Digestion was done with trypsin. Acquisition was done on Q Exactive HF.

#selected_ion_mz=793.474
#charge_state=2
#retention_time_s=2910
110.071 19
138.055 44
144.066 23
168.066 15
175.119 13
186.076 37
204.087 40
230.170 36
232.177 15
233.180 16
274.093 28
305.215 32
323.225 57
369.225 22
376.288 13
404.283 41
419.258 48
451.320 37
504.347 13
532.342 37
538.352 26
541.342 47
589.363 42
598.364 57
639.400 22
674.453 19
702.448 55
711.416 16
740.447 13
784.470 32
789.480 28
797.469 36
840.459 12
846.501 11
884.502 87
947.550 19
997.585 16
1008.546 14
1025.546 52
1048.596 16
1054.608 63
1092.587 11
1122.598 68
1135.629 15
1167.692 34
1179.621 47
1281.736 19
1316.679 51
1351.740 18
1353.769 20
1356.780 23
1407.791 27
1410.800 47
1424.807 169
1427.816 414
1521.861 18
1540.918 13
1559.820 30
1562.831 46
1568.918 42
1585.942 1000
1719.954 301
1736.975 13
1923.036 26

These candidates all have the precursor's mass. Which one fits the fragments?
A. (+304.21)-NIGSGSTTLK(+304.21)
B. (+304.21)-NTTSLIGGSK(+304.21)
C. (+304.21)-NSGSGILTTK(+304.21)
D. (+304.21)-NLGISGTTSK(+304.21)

Which one? D, (+304.21)-NLGISGTTSK(+304.21). The b and y ion matches total 8 for A, 6 for B, 4 for C and 18 for D.

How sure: 0.99
Ion assignments: 305.215 whole tag | 419.258 b1 | 451.320 y1 | 504.347 a2 | 532.342 b2 | 538.352 y2 | 589.363 b3 | 639.400 y3 | 674.453 a4 | 702.448 b4 | 740.447 y4 | 784.470 precursor-H2O++ | 789.480 b5 | 797.469 y5 | 846.501 b6 | 884.502 y6 | 947.550 b7 | 997.585 y7 | 1048.596 b8 | 1054.608 y8 | 1135.629 b9 | 1167.692 y9 | 1585.942 precursor